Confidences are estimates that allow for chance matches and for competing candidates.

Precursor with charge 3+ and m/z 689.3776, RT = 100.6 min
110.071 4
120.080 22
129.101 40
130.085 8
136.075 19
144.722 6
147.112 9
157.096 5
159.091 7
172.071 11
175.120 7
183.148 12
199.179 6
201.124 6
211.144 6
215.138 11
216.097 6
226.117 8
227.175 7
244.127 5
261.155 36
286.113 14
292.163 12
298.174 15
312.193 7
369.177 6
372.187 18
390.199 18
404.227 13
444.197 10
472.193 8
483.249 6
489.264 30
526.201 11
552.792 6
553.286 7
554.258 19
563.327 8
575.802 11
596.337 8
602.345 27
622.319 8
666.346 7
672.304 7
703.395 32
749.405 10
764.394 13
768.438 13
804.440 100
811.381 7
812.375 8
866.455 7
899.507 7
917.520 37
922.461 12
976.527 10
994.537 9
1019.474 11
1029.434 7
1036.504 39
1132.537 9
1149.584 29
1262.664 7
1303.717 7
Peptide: YKFDPLTGNLLTTLVENK (99%)
Calculated mass: 2065.1096 Da
Precursor error: +0.7 ppm
Intensity explained: 69%
From protein: ATP synthase F1, delta subunit protein (TGME49_284540, A0A125YKG0)
Taxon: Toxoplasma gondii
Precursor neutral mass: 2065.111 Da
Order not fixed by the main ion series: Y1-K2, F3-D4, P5-L6, T7-G8
Fragment matches: 147.112 y1, 261.155 y2, 390.199 y3, 489.264 y4, 602.345 y5, 703.395 y6, 804.440 y7, 917.520 y8, 292.163 b2, 554.258 b4, 764.394 b6, 922.461 b8, 1036.504 b9, 1149.584 b10, 1262.664 b11, 129.101 y1-18, 130.085 y1-17, 244.127 y2-17, 372.187 y3-18, 899.507 y8-18, 1019.474 b9-17, 172.071 internal-GN, 183.148 internal-PL-28, 199.179 internal-LL-28, 211.144 internal-PL, 215.138 internal-LT, 227.175 internal-LL, 483.249 internal-PLTGN, 596.337 internal-PLTGNL, 120.080 immonium F, 136.075 immonium Y

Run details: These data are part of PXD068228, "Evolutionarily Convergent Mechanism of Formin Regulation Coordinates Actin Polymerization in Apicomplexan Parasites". The biological material was derived from Toxoplasma gondii ME49. Protein cleavage by trypsin. Note that the instrument was Orbitrap Eclipse.